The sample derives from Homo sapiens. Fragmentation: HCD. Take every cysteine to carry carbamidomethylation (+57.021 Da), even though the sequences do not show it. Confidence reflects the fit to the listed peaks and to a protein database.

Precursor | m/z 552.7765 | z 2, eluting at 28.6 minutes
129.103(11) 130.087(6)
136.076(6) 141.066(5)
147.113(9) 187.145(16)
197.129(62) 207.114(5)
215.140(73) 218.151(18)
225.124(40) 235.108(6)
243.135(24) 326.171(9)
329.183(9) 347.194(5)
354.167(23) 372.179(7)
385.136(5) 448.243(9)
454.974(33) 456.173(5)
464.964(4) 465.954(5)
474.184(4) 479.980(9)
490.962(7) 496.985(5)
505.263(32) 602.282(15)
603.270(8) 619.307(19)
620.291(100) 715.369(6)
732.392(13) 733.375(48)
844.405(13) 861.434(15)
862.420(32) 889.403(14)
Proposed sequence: ELELN(+0.98)GTEAK
ID confidence: firm
Elemental formula: C46H77N11O20
Monoisotopic mass: 1103.5346 Da
Mass error: +3.4 ppm
Matched intensity: 66%
Source protein: Complement component 1 Q subcomponent-binding protein, mitochondrial (C1QBP, Q07021)
Location: 110-119
Organism: Homo sapiens
Precursor neutral mass: 1103.538 Da
Order not shown by the fragments: E1-L2
Peak assignments:
  129.10 y1-H2O
  130.09 y1-NH3
  147.11 y1
  215.14 a2
  218.15 y2
  225.12 b2-H2O
  243.14 b2
  329.18 y3-H2O
  347.19 y3
  354.17 b3-H2O
  372.18 b3
  448.24 y4
  505.26 y5
  602.28 y6-H2O
  603.27 y6-NH3
  620.29 y6
  715.37 y7-H2O
  733.38 y7
  844.41 y8-H2O
  862.42 y8